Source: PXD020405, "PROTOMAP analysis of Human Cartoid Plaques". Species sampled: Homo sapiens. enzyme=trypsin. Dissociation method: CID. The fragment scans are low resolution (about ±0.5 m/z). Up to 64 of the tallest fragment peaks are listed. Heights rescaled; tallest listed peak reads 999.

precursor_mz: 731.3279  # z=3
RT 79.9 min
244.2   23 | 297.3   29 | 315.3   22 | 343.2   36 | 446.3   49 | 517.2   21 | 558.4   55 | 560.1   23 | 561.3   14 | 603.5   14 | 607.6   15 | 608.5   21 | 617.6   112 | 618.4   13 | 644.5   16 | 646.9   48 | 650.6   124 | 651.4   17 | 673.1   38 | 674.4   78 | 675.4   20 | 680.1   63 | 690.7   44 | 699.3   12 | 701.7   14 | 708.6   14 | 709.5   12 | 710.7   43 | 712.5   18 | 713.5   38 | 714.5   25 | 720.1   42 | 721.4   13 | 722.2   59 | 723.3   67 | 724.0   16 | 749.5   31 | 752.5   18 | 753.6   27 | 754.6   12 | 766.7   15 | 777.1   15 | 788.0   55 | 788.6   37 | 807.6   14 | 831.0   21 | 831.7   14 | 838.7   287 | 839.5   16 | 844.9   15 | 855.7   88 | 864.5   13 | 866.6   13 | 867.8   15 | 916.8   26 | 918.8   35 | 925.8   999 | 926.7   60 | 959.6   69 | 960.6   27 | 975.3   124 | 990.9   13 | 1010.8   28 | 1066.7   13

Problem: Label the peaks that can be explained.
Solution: 749.5 (y6), 959.6 (y8 +PL), 558.4 (y9^2 +R), 680.1 (y11^2 +GW), 788.0 (y13^2 +ES), 838.7 (y14^2 +T), 925.8 (y15^2 +C(pam)), 975.3 (y16^2 +V), 650.6 (y16^3), 1010.8 (y17^2 +A), 244.2 (b3 +GDA), 343.2 (b4 +V), 517.2 (b5 +C(pam)), 446.3 (b9^2), 617.6 (b11^2 or y15^3), 960.6 (y8+i)

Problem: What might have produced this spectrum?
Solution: GDAVC(pam)TESGWRPLPSC(cam)EEK (90%)

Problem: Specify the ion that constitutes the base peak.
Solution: It is y15^2 at m/z 925.8: the last 15 residues (CTESGWRPLPSCEEK), charge 2+.

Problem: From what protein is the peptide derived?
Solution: Complement factor H (CFH, P08603), residues 247 to 265.